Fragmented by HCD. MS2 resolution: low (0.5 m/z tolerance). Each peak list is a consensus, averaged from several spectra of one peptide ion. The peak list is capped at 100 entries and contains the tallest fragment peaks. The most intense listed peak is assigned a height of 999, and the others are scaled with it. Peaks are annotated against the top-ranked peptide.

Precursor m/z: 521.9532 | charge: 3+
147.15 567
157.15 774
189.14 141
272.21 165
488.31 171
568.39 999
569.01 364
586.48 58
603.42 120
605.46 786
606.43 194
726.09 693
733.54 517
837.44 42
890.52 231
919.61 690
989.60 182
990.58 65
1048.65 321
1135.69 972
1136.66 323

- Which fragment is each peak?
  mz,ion
147.15,y1 +K
605.46,y5
733.54,y6 +K
919.61,y8 +AD
1048.65,y9 +E
1135.69,y10 +S
568.39,y10^2+
726.09,y13^2+ +MAL
488.31,a5
606.43,y5 isotope
1136.66,y10 isotope

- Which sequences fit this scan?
  LMALSEADKPYVVK (high)

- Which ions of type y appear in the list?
  y1, y5, y6, y8, y9, y10 and y13.